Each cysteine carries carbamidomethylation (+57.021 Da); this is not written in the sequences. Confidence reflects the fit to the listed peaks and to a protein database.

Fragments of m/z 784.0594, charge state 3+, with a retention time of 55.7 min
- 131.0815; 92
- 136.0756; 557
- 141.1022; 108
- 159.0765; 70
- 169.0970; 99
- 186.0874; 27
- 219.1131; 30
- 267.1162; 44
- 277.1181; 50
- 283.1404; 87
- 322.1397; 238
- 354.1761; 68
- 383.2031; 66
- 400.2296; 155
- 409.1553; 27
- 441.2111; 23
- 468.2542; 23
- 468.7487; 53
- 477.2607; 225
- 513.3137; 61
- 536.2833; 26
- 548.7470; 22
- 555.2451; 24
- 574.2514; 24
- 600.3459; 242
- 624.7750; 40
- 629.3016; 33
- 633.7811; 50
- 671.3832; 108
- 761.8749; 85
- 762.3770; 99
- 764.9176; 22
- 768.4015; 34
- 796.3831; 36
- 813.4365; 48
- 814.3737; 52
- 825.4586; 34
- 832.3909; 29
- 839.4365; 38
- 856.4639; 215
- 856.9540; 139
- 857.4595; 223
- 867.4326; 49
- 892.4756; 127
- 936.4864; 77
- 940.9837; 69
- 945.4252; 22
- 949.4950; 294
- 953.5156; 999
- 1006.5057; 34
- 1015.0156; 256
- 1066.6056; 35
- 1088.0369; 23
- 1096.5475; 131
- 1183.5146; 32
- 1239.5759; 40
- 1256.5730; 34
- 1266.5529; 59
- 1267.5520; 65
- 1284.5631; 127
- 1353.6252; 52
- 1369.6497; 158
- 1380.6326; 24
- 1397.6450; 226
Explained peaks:
a2: 131.0815
immonium Y: 136.0756
int PA-CO: 141.1022
b2: 159.0765
int PA: 169.0970
int NA: 186.0874
int PAN: 283.1404
b3: 322.1397
int PANA: 354.1761
y3-NH3: 383.2031
y3: 400.2296
int YMN: 409.1553
int PANAS: 441.2111
y9-H2O++: 468.2542
y9-NH3++: 468.7487
y9++: 477.2607
y4: 513.3137
b10++: 548.7470
y5: 600.3459
b12-H2O++: 633.7811
y6: 671.3832
y7-NH3: 768.4015
y15++: 813.4365
y8-NH3: 839.4365
y8: 856.4639
y16++: 856.9540
y16++ iso1: 857.4595
y17++: 892.4756
y9-NH3: 936.4864
y18-NH3++: 940.9837
y18++: 949.4950
y9: 953.5156
y19-NH3++: 1006.5057
y19++: 1015.0156
y10: 1066.6056
y20-NH3++: 1088.0369
y20++: 1096.5475
b11: 1183.5146
a12: 1256.5730
b12-H2O: 1266.5529
b12-H2O iso1: 1267.5520
b12: 1284.5631
a13: 1369.6497
b13-NH3: 1380.6326
b13: 1397.6450
What it could be:
* SAYMNASQRSSTLPANASLPRQ: 99%
Mass error: +2.9 ppm | Explained intensity: 88% | Bonds covered: 15 of 21 | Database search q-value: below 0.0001 | Source protein: Rho-associated protein kinase let-502 (LOC113493196, A0A7E5VF05) | Protein positions: 1334-1355 | Taxon: Trichoplusia ni | Stretches of unproven order: S1-A2, Q8-S10, A15-N16, P20-Q22

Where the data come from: Source species: Trichoplusia ni. Human UBR4/KCMF1/CALM1 E4 ubiquitin ligase complexes (wild type and deletions of the KCMF1 ZZ-DZB domain, the UBR4 BS2 domain or the UBR4 UBL domain) were purified from insect cells. LC-MS identified insect proteins that copurify with the complexes, looking for proteins lost on domain deletion. Digests with three proteases were used to map the native N-termini of the copurified proteins. Each run is a combined search result covering several complex variants. Conditions of this sample: strain: High Five cells; material: purified recombinant human UBR4/KCMF1/CALM1 complex with copurified insect proteins; extract: HisTrap affinity and size-exclusion purification. Protein digestion was performed with trypsin. Mass spectrometer Orbitrap Exploris 480, fragmentation HCD.